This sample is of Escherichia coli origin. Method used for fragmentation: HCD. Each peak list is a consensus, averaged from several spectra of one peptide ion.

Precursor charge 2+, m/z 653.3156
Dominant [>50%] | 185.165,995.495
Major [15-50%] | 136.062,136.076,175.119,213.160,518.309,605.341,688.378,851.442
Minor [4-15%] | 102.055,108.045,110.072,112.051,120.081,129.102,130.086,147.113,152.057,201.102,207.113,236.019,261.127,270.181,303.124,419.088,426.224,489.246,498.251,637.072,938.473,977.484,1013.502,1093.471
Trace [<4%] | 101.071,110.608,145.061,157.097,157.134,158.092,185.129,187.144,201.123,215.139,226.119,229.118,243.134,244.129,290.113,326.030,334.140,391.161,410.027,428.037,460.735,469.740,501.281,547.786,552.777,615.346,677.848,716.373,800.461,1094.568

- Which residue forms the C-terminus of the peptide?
  R (arginine).

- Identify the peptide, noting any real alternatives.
  LVGSYT(ph)SPFVR - 95%

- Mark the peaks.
  175.119: y1, 518.309: y4, 605.341: y5, 1093.471: y9, 213.160: b2, 270.181: b3, 158.092: y1-NH3, 501.281: y4-NH3, 688.378: y6-H3PO4, 851.442: y7-H3PO4, 426.224: y7-H3PO4++, 938.473: y8-H3PO4, 469.740: y8-H3PO4++, 995.495: y9-H3PO4, 498.251: y9-H3PO4++, 1094.568: y10-H3PO4, 547.786: y10-H3PO4++, 185.165: a2, 129.102: int VG-CO, 145.061: int GS, 157.097: int VG, 226.119: int VGS-H2O, 244.129: int VGS, 120.081: Imm-F, 136.076: Imm-Y

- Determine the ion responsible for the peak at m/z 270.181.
  The identity of the m/z 270.181 peak is b3: the first 3 residues (LVG), charge 1+.

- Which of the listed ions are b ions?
  b2 and b3.